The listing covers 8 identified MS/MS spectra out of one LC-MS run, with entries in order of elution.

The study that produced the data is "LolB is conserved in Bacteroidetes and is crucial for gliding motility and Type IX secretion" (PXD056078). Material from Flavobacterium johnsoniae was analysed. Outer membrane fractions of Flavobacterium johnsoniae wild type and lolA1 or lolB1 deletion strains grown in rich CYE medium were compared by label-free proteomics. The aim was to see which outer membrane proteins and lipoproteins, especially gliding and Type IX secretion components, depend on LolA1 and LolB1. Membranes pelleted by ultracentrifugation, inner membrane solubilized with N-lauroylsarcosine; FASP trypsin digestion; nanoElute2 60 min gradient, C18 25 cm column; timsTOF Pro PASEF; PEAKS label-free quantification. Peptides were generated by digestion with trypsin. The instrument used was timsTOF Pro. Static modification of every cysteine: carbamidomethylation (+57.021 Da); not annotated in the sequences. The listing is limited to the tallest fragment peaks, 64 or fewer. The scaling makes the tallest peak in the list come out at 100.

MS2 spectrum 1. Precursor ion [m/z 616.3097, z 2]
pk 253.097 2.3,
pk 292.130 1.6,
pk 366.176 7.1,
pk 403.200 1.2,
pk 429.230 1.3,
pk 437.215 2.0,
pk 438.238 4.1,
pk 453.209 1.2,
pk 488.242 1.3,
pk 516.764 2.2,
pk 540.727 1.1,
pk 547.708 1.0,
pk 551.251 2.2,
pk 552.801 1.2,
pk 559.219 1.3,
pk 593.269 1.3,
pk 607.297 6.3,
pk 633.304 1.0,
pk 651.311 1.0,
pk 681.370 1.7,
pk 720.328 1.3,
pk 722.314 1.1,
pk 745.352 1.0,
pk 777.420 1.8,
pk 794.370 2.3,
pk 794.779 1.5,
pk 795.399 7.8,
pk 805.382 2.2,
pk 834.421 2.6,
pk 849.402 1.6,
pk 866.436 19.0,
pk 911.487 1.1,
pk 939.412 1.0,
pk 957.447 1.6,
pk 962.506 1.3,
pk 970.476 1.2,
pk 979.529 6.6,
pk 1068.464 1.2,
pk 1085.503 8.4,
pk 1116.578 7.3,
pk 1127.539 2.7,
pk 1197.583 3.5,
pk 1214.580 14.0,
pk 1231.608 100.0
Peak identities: y3 438.24, y5 681.37, y6 795.40, y7 866.44, y8 979.53, y9 1116.58, b2 253.10, b3 366.18, b4 437.22, b5 551.25, b7 794.37, b8 957.45, b9 1085.50, y7-NH3 849.40, y8-NH3 962.51, b9-NH3 1068.46, precursor-H2O++ 607.30, precursor 1231.61
Top candidate: DHIANKDYQK
How sure: 99%
Precursor mass error: +4.5 ppm; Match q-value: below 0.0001; Taxon: Flavobacterium johnsoniae

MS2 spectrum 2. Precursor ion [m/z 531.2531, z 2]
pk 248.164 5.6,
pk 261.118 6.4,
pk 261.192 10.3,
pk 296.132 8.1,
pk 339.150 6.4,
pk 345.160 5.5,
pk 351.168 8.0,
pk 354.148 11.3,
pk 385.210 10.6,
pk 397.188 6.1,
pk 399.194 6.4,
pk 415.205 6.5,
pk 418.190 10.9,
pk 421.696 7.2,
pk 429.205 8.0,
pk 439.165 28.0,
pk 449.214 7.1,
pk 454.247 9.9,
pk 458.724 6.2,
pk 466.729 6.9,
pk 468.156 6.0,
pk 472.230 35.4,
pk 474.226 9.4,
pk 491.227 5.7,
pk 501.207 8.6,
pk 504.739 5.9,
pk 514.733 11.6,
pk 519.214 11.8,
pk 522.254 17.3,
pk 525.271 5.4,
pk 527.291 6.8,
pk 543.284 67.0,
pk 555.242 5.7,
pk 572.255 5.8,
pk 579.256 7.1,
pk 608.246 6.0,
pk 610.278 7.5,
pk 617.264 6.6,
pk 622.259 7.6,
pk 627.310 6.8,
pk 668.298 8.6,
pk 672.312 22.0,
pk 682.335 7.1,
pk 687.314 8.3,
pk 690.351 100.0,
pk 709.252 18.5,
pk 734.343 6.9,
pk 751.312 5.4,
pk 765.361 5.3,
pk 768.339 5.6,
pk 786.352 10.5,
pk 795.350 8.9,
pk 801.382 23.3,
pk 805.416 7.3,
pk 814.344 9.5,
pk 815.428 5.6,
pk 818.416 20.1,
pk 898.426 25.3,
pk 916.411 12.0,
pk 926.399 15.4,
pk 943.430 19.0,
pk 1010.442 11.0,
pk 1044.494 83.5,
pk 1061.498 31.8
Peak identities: y2 248.16, y3 385.21, y5 543.28, y6 690.35, y7 818.42, y8++ 466.73, b4 519.21, b7 814.34, y5-H2O 525.27, y7-NH3 801.38, b4-H2O 501.21, a7 786.35, precursor-H2O++ 522.25, precursor 1061.50, internal ASH 296.13
Top candidate: ENQFASHTK
How sure: 99%
Precursor mass error: -2.0 ppm; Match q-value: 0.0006; Taxon: Flavobacterium johnsoniae

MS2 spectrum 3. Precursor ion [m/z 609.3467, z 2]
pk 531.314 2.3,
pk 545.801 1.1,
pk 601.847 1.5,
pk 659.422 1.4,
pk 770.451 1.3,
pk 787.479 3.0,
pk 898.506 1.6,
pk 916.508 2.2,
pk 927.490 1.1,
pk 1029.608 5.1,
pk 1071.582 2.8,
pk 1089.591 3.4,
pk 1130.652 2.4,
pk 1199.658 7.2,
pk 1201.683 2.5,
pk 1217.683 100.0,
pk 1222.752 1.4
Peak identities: y5 659.42, y6 787.48, y8 1029.61, y9 1130.65, b9 1071.58, y6-NH3 770.45, y7-H2O 898.51, precursor 1217.68
Top candidate: STIEQKIDRK
How sure: 90%
Precursor mass error: +1.1 ppm; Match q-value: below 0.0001

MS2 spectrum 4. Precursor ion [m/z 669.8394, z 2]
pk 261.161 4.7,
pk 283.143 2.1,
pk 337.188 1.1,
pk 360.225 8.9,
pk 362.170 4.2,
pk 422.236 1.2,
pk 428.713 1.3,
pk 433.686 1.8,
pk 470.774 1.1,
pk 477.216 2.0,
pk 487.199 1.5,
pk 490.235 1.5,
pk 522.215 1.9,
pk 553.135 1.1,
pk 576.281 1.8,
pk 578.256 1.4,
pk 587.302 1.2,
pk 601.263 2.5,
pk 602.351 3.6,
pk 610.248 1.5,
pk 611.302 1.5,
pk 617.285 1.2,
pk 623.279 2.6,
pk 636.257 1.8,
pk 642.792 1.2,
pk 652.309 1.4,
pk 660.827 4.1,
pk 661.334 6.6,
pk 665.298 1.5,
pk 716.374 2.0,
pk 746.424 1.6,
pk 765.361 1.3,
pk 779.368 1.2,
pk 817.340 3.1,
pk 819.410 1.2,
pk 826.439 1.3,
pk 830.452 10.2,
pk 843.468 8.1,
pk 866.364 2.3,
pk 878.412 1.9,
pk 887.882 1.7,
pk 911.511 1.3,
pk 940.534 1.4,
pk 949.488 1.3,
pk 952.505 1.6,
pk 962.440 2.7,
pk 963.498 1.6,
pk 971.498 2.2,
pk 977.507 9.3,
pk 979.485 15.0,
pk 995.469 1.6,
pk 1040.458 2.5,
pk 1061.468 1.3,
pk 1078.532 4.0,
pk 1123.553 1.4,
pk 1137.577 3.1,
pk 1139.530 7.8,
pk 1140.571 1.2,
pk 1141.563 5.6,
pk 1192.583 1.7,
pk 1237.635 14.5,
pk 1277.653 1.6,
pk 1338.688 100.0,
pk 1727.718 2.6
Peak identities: y3 360.23, y5 602.35, y7 830.45, y8 977.51, y9 1140.57, y10 1237.64, b3 362.17, b5 623.28, b7 866.36, b9 1078.53, b10 1192.58, y9-NH3 1123.55, b8-NH3 962.44, precursor-H2O++ 660.83, precursor-NH3++ 661.33
Top candidate: TPYFNNELVNK
How sure: 99%
Precursor mass error: +2.0 ppm; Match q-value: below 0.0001; Taxon: Flavobacterium johnsoniae

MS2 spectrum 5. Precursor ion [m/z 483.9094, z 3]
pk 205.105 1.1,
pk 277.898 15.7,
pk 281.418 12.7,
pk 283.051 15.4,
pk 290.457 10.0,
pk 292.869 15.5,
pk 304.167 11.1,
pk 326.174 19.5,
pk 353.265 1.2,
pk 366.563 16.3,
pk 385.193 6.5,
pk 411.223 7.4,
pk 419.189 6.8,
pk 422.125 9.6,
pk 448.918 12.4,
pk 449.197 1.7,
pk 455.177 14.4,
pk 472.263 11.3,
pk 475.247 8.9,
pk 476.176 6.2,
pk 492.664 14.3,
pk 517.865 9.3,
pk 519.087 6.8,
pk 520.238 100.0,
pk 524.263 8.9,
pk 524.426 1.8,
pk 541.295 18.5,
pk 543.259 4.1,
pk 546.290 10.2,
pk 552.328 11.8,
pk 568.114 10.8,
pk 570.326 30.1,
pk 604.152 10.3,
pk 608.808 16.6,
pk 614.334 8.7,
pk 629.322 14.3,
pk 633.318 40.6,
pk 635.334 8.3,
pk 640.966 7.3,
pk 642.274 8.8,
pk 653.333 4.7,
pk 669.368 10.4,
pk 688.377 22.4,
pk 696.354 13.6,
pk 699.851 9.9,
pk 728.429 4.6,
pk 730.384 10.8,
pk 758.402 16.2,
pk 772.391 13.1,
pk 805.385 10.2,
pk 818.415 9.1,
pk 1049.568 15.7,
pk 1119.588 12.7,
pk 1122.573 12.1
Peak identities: y3 419.19, y4 520.24, y5 633.32, b5 541.30, b6 688.38, y10-H2O++ 608.81, b5-NH3 524.26, internal PLD 326.17
Top candidate: SKPLDFEITEDR
How sure: 90%
Precursor mass error: -5.8 ppm; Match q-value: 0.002

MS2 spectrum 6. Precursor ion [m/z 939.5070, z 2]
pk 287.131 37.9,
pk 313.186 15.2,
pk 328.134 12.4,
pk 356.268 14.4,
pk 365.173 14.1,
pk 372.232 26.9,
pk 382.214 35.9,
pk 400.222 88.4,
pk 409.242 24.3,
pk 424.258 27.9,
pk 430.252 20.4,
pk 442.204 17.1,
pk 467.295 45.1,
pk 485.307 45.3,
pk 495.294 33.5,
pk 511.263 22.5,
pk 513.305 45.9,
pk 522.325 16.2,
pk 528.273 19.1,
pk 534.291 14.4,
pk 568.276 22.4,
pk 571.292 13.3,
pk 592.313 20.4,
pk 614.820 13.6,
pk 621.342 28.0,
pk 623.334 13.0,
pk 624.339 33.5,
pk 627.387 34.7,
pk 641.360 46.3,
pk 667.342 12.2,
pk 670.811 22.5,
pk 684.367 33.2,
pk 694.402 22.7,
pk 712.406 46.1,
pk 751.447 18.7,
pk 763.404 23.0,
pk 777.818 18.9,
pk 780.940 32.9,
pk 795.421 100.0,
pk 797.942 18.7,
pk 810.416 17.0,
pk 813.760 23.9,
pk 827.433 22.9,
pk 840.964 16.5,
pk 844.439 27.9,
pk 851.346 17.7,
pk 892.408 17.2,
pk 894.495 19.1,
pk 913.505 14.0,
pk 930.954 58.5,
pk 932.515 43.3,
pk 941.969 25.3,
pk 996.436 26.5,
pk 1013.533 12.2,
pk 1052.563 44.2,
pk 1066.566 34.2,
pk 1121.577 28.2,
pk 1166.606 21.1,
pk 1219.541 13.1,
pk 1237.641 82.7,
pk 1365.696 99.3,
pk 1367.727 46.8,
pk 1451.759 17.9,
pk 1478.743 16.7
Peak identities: y3 409.24, y4 522.33, y7 795.42, y8 894.50, y10 1052.56, y11 1166.61, y12 1237.64, y14 1365.70, b3 287.13, b4 400.22, b5 513.31, b7 641.36, b8 712.41, b4-H2O 382.21, b5-H2O 495.29, b7-NH3 624.34, b8-H2O 694.40, b12-NH3 1066.57, b16-H2O 1451.76, a5 485.31, internal LGAA 313.19
Top candidate: AQSLLGAANGTVTGDLVYK
How sure: 99%
Precursor mass error: +5.3 ppm; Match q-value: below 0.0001; Taxon: Flavobacterium johnsoniae

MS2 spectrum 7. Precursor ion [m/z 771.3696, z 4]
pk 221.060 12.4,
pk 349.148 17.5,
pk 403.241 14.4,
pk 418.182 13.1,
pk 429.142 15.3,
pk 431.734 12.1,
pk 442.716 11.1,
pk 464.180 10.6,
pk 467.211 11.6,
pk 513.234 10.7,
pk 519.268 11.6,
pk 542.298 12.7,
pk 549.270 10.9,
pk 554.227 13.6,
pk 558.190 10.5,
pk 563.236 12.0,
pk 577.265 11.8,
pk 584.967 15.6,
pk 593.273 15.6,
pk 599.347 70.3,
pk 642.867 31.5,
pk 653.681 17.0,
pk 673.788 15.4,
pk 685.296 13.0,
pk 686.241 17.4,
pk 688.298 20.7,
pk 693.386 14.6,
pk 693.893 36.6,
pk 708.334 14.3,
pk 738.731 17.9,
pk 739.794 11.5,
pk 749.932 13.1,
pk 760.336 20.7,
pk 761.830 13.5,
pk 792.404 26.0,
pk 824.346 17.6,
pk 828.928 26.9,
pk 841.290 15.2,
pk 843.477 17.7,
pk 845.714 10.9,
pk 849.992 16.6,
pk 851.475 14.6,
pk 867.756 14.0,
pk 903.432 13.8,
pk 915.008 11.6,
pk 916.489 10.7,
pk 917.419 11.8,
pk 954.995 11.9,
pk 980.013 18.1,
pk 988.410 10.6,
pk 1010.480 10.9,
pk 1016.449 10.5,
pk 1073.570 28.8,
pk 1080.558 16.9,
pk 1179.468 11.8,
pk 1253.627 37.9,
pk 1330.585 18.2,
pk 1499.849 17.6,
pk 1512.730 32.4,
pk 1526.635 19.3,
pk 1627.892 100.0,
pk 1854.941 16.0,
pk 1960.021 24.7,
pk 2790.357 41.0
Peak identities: y5 542.30, y11++ 599.35, y12++ 642.87, y13++ 693.39, y14++ 749.93, y15 1627.89, y18++ 980.01, y18+++ 653.68, y22+++ 792.40, y23++ 1253.63, b3 349.15, b4 464.18, b5 577.27, a5 549.27
Top candidate: NYADIMTEGEMEAELTSPPHVPKPVGNR
How sure: 90%
Precursor mass error: -1.4 ppm; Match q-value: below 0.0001

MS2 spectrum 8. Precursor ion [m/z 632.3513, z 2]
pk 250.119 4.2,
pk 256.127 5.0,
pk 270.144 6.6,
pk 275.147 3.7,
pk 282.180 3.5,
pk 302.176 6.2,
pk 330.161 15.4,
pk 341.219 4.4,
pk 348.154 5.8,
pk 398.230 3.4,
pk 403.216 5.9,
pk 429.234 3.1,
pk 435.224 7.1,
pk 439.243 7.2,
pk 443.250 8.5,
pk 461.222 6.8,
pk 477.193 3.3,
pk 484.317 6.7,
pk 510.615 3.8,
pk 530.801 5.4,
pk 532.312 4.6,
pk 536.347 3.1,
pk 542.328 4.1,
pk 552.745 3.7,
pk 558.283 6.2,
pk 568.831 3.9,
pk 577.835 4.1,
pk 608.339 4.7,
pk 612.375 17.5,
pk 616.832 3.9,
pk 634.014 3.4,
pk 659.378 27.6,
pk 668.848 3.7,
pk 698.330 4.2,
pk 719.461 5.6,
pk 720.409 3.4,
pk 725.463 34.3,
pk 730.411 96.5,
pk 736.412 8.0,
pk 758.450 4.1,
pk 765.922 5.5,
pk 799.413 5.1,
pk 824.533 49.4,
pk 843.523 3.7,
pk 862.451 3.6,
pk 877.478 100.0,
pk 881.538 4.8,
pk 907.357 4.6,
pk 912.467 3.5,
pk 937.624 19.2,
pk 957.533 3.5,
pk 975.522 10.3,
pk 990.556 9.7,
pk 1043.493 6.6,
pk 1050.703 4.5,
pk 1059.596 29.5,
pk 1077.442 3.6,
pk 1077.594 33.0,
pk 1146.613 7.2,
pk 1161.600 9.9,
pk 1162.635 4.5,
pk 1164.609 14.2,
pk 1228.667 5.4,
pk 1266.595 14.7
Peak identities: y5 659.38, y6 730.41, y7 877.48, y7++ 439.24, y8 990.56, y9 1077.59, y9-H2O 1059.60, y10-H2O 1146.61, b3-H2O 256.13, internal FAE 348.15, internal SSLF 435.22
Top candidate: VSSLFAELLER
How sure: 99%
Precursor mass error: +0.8 ppm; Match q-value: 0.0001